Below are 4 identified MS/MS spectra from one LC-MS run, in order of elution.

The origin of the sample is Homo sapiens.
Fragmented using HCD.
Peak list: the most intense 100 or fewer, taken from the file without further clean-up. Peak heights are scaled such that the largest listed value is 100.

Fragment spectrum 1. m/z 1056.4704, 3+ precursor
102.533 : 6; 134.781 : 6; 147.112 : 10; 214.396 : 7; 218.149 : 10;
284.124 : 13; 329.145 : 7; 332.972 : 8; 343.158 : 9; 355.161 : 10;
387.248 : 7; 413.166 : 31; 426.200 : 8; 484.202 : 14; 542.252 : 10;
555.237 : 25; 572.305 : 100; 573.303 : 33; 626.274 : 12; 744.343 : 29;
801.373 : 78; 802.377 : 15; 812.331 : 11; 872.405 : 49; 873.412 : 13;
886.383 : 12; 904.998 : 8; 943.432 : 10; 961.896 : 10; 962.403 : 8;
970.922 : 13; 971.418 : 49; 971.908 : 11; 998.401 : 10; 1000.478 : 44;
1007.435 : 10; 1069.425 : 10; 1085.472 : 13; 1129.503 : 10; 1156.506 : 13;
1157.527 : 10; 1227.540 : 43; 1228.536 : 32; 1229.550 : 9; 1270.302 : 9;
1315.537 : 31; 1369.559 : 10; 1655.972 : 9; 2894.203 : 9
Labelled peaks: 147.112 y1, 218.149 y2, 284.124 PGE internal, 329.145 EQA internal, 343.158 b4, 355.161 PQE internal, 413.166 PGEE internal, 484.202 PGEEA internal, 542.252 b7, 555.237 PGEEAA internal, 572.305 y5, 744.343 y7, 801.373 y8, 802.377 y8 M+1, 872.405 y9, 873.412 y9 M+1, 886.383 b11, 943.432 y10, 961.896 y21-H2O^2+, 962.403 y21-H2O^2+ M+1, 970.922 y21^2+, 1000.478 y11, 1085.472 b13, 1129.503 y12, 1156.506 b14, 1227.540 b15, 1228.536 b15 M+1, 1229.550 b15 M+2, 1369.559 y15-NH3
First choice: AAAEAGAASGEQAAAPGEEAAAGEEGAAGGDPQEAK (high, 90%)

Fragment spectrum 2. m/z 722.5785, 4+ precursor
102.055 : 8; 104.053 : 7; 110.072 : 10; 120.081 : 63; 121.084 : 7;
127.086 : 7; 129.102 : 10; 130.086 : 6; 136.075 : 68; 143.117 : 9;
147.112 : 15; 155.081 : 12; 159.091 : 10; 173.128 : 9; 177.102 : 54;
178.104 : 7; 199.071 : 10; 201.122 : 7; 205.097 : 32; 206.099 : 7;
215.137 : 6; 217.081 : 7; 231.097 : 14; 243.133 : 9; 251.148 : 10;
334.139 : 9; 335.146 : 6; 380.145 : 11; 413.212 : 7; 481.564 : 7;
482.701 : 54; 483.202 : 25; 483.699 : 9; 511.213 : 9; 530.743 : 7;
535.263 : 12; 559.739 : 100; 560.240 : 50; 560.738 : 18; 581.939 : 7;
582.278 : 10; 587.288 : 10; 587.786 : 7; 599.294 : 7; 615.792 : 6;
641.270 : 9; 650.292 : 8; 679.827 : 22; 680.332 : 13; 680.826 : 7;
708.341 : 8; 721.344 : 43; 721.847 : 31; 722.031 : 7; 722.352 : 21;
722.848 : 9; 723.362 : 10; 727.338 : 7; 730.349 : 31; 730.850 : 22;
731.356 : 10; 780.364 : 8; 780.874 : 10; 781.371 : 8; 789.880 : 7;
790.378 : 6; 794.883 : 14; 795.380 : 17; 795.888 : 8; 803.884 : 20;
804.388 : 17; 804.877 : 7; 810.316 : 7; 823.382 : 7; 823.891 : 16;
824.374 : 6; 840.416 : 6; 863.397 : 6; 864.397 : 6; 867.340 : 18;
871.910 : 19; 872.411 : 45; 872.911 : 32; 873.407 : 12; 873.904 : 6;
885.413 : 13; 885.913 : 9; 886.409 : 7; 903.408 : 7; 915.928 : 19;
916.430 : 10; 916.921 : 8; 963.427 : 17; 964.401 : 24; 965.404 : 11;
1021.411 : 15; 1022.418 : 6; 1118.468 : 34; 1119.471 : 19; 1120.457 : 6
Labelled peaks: 110.072 H immonium, 120.081 F immonium, 121.084 F immonium M+1, 127.086 PG-CO internal, 136.075 Y immonium, 155.081 PG internal, 173.128 SL-CO internal, 201.122 SL internal, 251.148 b2, 482.701 y8^2+, 483.202 y8^2+ M+1, 483.699 y8^2+ M+2, 511.213 y9^2+, 530.743 b8^2+, 535.263 y4, 559.739 y10^2+, 560.240 y10^2+ M+1, 560.738 y10^2+ M+2, 587.288 b9^2+, 587.786 b9^2+ M+1, 615.792 b10^2+, 641.270 y11^2+, 650.292 y5, 679.827 b11^2+, 680.332 b11^2+ M+1, 730.349 b12^2+, 730.850 b12^2+ M+1, 731.356 b12^2+ M+2, 794.883 b13-H2O^2+, 795.380 b13-NH3^2+, 795.888 b13-NH3^2+ M+1, 803.884 b13^2+, 804.388 b13^2+ M+1, 810.316 y6, 867.340 y7, 885.413 b14^2+, 885.913 b14^2+ M+1, 886.409 b14^2+ M+2, 963.427 b7, 964.401 y8, 965.404 y8 M+1, 1021.411 y9, 1022.418 y9 M+1, 1118.468 y10, 1119.471 y10 M+1
First choice: LHDDRYYPLGQTFYPGPGC[Carbamidomethyl]DSLC[Carbamidomethyl]R (very high, 99%)

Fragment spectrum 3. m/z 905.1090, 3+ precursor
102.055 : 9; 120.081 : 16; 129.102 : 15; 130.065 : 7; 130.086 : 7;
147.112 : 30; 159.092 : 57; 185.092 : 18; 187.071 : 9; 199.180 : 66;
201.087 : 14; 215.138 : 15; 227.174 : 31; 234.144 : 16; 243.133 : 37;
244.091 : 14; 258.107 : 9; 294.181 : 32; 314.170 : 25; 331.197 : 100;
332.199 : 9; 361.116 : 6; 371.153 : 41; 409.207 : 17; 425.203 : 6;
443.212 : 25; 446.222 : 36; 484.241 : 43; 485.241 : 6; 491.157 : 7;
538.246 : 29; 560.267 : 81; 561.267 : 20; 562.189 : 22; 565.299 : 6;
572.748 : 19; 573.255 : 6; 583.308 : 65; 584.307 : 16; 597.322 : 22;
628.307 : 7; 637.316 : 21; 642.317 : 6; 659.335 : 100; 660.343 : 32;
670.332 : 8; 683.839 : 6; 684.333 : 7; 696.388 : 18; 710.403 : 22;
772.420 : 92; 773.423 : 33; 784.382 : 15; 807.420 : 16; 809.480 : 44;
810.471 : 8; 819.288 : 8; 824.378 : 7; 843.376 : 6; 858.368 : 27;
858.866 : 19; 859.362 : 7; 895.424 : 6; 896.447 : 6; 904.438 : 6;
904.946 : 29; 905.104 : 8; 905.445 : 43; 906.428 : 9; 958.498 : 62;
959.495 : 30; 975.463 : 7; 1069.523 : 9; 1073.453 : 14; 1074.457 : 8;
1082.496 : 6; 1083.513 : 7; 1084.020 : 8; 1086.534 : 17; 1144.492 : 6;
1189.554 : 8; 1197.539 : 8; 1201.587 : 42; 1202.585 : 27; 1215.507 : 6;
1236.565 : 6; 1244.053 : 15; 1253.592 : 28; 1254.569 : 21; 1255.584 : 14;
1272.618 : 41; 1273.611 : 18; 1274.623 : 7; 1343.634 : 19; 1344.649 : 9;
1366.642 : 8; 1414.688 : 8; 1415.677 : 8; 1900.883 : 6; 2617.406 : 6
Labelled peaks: 102.055 E immonium, 129.102 y1-H2O, 130.086 y1-NH3, 147.112 y1, 159.092 W immonium, 185.092 PS internal, 187.071 GE internal, 199.180 a2, 201.087 EA internal, 215.138 EI-CO internal, 227.174 b2, 234.144 y2, 243.133 EI internal, 244.091 DQ internal, 258.107 AAD internal, 314.170 y3-NH3, 331.197 y3, 332.199 y3 M+1, 361.116 C[Carbamidomethyl]EA internal, 371.153 PSGE internal, 446.222 y4, 484.241 PSGEI internal, 485.241 PSGEI internal M+1, 491.157 SNC[Carbamidomethyl]E internal, 560.267 y5, 561.267 y5 M+1, 583.308 PSGEIV internal, 584.307 PSGEIV internal M+1, 597.322 b6, 628.307 y11-NH3^2+, 642.317 y6-NH3, 659.335 y6, 660.343 y6 M+1, 710.403 b7, 772.420 y7, 773.423 y7 M+1, 809.480 b8, 843.376 y15-H2O^2+, 905.104 precursor^3+, 958.498 y8, 959.495 y8 M+1, 1069.523 y9-NH3, 1201.587 y10, 1202.585 y10 M+1, 1244.053 y23^2+, 1272.618 y11, 1273.611 y11 M+1, 1274.623 y11 M+2, 1343.634 y12, 1414.688 y13
First choice: ILPSGEIVSNC[Carbamidomethyl]EAAADQWLVNDPSK (very high, 99%)

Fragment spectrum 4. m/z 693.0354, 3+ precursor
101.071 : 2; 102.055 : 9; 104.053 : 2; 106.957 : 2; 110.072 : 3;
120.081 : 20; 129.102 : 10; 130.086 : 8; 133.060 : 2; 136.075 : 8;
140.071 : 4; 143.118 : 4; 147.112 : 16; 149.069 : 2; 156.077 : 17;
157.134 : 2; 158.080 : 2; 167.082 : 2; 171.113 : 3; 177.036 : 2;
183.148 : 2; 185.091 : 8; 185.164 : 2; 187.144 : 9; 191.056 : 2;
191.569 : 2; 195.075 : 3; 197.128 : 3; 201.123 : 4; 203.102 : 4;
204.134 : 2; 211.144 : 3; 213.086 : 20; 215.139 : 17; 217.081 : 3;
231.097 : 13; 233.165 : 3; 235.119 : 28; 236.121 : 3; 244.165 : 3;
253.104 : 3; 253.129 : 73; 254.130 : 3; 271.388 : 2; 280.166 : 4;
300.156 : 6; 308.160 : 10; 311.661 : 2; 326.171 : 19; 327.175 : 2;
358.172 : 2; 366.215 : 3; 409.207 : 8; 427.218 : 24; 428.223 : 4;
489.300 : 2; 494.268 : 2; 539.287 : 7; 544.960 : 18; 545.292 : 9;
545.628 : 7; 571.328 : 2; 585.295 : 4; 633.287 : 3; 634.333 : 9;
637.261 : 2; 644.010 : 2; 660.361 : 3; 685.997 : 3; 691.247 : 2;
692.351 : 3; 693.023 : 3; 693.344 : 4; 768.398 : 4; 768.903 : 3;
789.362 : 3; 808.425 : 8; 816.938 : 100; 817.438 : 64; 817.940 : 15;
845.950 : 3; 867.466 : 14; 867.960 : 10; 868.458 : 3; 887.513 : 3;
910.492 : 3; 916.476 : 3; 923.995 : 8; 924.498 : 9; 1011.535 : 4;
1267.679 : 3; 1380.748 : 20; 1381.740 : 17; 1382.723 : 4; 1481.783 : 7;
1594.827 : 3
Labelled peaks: 101.071 Q immonium, 102.055 a1, 110.072 H immonium, 156.077 y1, 167.082 PS-H2O internal, 183.148 LP-CO internal, 185.091 PS internal, 187.144 TL-CO internal, 197.128 TL-H2O internal, 201.123 VT internal, 203.102 a2, 211.144 LP internal, 213.086 b2-H2O, 215.139 TL internal, 217.081 SE internal, 231.097 b2, 235.119 y2-H2O, 236.121 y2-H2O M+1, 253.129 y2, 254.130 y2 M+1, 326.171 b3-H2O, 327.175 b3-H2O M+1, 358.172 TQQ internal, 366.215 y3, 427.218 b4-H2O, 428.223 b4-H2O M+1, 494.268 y4, 660.361 y11^2+, 768.398 y13^2+, 768.903 y13^2+ M+1, 808.425 y14-NH3^2+, 816.938 y14^2+, 817.438 y14^2+ M+1, 817.940 y14^2+ M+2, 867.466 y15^2+, 923.995 y16^2+, 924.498 y16^2+ M+1
First choice: ETLTPSELRDLVTQQLPH (high, 90%)